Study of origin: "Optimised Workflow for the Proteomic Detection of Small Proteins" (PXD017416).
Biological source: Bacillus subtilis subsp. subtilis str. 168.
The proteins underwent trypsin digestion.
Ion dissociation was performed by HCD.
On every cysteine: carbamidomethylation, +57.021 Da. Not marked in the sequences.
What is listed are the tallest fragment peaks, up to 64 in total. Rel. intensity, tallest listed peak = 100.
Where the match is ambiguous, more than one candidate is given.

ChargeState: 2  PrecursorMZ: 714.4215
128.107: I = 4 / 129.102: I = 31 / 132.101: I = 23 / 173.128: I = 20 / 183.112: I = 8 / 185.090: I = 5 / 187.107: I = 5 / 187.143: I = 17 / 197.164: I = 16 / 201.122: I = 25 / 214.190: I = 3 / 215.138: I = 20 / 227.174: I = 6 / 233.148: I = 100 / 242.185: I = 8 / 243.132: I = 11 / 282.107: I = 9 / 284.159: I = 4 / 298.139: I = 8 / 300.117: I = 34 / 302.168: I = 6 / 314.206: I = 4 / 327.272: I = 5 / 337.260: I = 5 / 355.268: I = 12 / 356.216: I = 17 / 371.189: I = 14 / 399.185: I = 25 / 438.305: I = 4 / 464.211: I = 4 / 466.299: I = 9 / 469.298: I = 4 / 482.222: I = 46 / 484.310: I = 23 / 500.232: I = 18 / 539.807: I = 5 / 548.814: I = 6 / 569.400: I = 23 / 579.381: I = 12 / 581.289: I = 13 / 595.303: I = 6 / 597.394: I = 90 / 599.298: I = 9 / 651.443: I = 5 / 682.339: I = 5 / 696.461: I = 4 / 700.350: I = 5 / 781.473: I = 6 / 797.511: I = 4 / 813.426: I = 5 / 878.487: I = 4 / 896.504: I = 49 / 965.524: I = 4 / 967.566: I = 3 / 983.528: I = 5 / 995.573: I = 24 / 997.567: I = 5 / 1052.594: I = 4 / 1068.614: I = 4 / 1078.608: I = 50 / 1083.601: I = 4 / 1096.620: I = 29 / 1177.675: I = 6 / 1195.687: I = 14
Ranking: {"KLLEIPSDVTVTL": "99%"}
PTMs: none; Formula: C65H114N14O21; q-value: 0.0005; Protein's organism: Bacillus subtilis; Measured neutral mass: 1426.828 Da; Order not shown by the fragments: K1-L2, P6-S7
Annotated peaks:
  132.101 y1
  233.148 y2
  242.185 b2
  355.268 b3
  484.310 b4
  597.394 b5
  781.473 b7
  896.504 b8
  995.573 b9
  1096.620 b10
  548.814 b10^2
  1195.687 b11
  215.138 y2-18
  314.206 y3-18
  813.426 y8-18
  337.260 b3-18
  466.299 b4-18
  579.381 b5-18
  878.487 b8-18
  1078.608 b10-18
  539.807 b10-18^2
  1177.675 b11-18
  214.190 a2
  327.272 a3
  569.400 a5
  173.128 int. VT-28
  183.112 int. VT-18
  185.090 int. PS
  201.122 int. VT
  227.174 int. LL
  243.132 int. LE
  282.107 int. PSD-18
  284.159 int. TVT-18
  300.117 int. PSD
  302.168 int. TVT
  356.216 int. LLE
  399.185 int. PSDV
  469.298 int. LLEI
  500.232 int. PSDVT
  599.298 int. PSDVTV